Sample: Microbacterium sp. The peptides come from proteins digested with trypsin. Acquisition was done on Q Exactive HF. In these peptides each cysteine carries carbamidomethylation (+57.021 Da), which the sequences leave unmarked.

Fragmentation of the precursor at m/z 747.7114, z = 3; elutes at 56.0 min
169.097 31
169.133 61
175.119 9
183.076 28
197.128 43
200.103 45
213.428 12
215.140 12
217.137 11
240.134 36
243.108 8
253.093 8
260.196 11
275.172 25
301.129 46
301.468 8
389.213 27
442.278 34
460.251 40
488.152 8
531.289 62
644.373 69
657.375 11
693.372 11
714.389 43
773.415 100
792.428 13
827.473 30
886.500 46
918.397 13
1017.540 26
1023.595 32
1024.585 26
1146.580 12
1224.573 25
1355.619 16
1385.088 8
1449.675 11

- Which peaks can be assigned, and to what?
  275.172,y3
389.213,y4
460.251,y5
531.289,y6
644.373,y7
773.415,y8
886.500,y9
1017.540,y10
1146.580,y11
1449.675,y14
200.103,b2
693.372,b6
792.428,b7
1224.573,b11
1355.619,b12
183.076,b2-17
243.108,ANG internal
253.093,DH internal

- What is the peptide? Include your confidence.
  1) AQKLDHVSSEEMLELAANGAK (very strong)

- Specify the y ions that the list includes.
  y3, y4, y5, y6, y7, y8, y9, y10, y11 and y14.